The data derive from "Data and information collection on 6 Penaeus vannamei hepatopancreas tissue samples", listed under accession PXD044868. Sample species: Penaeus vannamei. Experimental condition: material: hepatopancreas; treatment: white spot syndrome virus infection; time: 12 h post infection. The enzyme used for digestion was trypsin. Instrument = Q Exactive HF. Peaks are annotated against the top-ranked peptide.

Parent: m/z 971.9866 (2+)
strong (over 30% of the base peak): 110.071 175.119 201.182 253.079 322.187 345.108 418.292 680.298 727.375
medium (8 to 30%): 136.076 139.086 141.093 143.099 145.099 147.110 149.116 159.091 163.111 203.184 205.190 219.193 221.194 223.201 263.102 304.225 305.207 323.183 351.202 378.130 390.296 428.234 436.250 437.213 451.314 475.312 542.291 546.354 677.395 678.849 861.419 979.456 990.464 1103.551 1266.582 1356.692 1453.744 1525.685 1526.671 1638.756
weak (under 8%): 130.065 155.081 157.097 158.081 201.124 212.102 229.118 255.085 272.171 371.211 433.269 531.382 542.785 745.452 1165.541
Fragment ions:
175.119: y1 +R
322.187: y2 +F
437.213: y3 +D
680.298: y5 +QD
979.456: y8 +AID
1165.541: y9 +W
1266.582: y10 +T
1525.685: y13 +GAM
418.292: b1 +[+304.2054]-L
475.312: b2 +G
546.354: b3 +A
677.395: b4 +M
390.296: a1
378.130: internal-DDF
159.091: immonium W
Top candidate: [+304.2054]-LGAMTWAIDQDDFR (0.99)
Precursor mass error: +1.3 ppm; Explained intensity: 33%; Backbone bonds with an ion: 10 of 13; Precursor neutral mass: 1941.959 Da; Residues whose order the peaks leave open: A7-D9, Q10-D11